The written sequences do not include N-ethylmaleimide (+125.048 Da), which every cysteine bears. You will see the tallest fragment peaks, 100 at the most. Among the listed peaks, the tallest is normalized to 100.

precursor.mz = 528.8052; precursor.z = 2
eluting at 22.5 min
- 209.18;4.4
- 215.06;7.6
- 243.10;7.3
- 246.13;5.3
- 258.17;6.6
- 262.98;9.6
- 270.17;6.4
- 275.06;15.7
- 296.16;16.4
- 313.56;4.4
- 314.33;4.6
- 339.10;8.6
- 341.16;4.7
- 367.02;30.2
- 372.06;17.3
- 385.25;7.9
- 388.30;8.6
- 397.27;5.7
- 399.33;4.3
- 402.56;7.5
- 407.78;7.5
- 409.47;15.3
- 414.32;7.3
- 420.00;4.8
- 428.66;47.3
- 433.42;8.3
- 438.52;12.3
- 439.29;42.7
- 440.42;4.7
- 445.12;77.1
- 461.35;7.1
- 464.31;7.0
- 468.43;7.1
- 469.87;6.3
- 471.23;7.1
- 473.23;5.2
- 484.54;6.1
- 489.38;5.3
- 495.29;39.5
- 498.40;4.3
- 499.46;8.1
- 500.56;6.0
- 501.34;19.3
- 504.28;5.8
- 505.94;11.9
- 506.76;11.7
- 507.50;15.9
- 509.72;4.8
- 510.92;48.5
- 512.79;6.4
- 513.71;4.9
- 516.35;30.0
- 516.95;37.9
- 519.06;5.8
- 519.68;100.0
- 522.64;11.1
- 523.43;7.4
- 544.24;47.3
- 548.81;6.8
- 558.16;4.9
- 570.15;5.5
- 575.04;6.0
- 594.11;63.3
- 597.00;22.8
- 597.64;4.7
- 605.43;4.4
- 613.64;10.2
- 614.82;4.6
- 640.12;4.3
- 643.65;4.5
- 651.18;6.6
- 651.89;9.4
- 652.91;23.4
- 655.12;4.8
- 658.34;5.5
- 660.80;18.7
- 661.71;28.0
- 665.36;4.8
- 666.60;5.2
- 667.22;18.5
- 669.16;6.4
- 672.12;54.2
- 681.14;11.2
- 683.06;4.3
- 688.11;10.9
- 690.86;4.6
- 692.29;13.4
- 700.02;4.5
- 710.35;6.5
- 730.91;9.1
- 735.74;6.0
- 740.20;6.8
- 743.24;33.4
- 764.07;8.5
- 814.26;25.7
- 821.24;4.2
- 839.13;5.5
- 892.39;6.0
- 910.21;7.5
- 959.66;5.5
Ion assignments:
mz,ion
215.06,a2
243.10,b2
275.06,y2
367.02,b4-H2O
372.06,y7 2+
445.12,y4
519.68,precursor-H2O 2+
544.24,y5
651.18,b7-H2O
669.16,b7
672.12,y6
743.24,y7
814.26,y8
892.39,b9-H2O
Rank 1: ELAAQVGIQK (prob. 99%)
Modifications: none; Monoisotopic mass: 1055.5975 Da; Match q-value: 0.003; Residues the ladder does not order: E1-L2, Q9-K10

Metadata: Protein cleavage by trypsin. Instrument: Orbitrap Fusion Lumos, CID. Low-resolution MS/MS; allow 0.5 m/z on fragment masses.